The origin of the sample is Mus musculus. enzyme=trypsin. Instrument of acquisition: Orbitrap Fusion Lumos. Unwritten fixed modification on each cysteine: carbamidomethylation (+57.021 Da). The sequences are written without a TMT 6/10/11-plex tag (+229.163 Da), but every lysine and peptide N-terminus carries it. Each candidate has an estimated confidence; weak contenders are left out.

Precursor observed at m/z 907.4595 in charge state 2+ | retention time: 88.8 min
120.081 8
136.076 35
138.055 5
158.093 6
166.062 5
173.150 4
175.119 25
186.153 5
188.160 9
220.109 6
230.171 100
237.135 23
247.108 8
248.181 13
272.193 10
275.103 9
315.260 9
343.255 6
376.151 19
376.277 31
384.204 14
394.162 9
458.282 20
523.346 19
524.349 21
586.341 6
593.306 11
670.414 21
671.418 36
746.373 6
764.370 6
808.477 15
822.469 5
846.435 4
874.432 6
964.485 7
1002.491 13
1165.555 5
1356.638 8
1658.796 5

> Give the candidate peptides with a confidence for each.
1. LDQCQQYVVFER - high

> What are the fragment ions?
imm. F	120.081
imm. Y	136.076
y1-NH3	158.093
y1	175.119
intact tag	230.171
a1	315.260
b1	343.255
b2	458.282
b3	586.341
b4	746.373
a5	846.435
b5	874.432
b6	1002.491
b7	1165.555
y10	1356.638

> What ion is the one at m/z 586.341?
What appears at m/z 586.341 is b3, namely the first 3 residues (LDQ), charge 1+.

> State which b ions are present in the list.
b1, b2, b3, b4, b5, b6 and b7.

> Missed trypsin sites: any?
No missed cleavages.